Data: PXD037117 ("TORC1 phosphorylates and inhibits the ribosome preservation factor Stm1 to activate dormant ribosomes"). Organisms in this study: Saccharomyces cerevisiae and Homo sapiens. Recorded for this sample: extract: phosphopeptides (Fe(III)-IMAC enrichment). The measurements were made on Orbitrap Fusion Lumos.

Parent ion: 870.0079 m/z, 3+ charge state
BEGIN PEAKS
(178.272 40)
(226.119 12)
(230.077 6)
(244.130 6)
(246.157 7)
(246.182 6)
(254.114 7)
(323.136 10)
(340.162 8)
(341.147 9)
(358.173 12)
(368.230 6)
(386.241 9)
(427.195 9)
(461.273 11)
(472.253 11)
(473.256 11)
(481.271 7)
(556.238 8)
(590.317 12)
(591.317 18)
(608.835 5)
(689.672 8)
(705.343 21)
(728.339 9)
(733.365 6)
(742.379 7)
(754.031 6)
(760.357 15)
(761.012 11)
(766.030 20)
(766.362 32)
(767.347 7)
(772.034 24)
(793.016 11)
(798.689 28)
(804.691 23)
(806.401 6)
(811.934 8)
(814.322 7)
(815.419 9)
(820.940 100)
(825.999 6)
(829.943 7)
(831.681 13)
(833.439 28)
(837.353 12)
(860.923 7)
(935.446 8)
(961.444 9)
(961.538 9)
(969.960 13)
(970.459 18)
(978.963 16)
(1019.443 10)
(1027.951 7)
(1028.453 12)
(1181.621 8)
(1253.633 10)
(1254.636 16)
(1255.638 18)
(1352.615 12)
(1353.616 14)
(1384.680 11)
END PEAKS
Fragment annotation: 246.182 is y2 +VK, 461.273 is y4 +TN, 590.317 is y5 +E, 705.343 is y6 +D, 833.439 is y7 +K, 961.538 is y8 +K, 481.271 is y8^2+, 230.077 is b2 +ND, 358.173 is b3 +K, 608.835 is y11-H3PO4^2+, 340.162 is b3-H2O, 341.147 is b3-NH3, 427.195 is b4-H3PO4, 556.238 is b5-H3PO4, 814.322 is b7-H3PO4, 837.353 is precursor-H3PO4^3+
Interpretation: NDKS[Phospho]EEEQSS[Phospho]S[Phospho]SVKKDETNVK
Posterior probability: 0.20
Could also be: NDKS[Phospho]EEEQS[Phospho]SS[Phospho]SVKKDETNVK - 0.20; NDKS[Phospho]EEEQSS[Phospho]SS[Phospho]VKKDETNVK - 0.20; NDKS[Phospho]EEEQS[Phospho]SSS[Phospho]VKKDETNVK - 0.15; something else - 0.25
Measured neutral mass: 2607.002 Da